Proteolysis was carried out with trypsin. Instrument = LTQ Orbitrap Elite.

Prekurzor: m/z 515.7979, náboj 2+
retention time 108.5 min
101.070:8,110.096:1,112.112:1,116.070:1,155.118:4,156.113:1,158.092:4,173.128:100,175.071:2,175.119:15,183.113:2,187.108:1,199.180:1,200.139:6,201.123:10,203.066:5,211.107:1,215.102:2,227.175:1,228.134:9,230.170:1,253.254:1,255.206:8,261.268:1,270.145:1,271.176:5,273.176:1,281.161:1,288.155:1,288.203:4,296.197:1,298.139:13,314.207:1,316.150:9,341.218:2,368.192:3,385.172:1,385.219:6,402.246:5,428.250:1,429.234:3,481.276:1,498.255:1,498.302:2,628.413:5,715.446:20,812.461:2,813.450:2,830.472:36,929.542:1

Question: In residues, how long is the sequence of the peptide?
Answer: 9 residues.

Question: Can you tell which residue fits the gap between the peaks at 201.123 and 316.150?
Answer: For a gap of 115.027, the match is aspartate (D), with residue mass 115.027.

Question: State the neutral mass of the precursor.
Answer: 1029.581 Da, calculated as (m/z − 1.00728) × 2.

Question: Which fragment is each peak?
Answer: y1 +R at 175.119; y2 +L at 288.203; y3 +N at 402.246; y5 +LL at 628.413; y6 +S at 715.446; y7 +D at 830.472; y8 +V at 929.542; b2 +TV at 201.123; b3 +D at 316.150; y1-NH3 at 158.092; y2-NH3 at 271.176; y3-NH3 at 385.219; y4-NH3 at 498.302; y7-H2O at 812.461; y7-NH3 at 813.450; b2-H2O at 183.113; b3-H2O at 298.139; b4-H2O at 385.172; b5-H2O at 498.255; a2 at 173.128; a3 at 288.155; internal DS-CO at 175.071; internal VD-CO at 187.108; internal LL-CO at 199.180; internal LN-CO at 200.139; internal DS at 203.066; internal VD at 215.102; internal LL at 227.175; internal LN at 228.134; internal SLL-H2O at 296.197; internal SLL at 314.207; internal LLN at 341.218; internal SLLN at 428.250; internal DSLL at 429.234

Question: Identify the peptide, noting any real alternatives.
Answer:
- TVDSLLNLR (confidence 99%)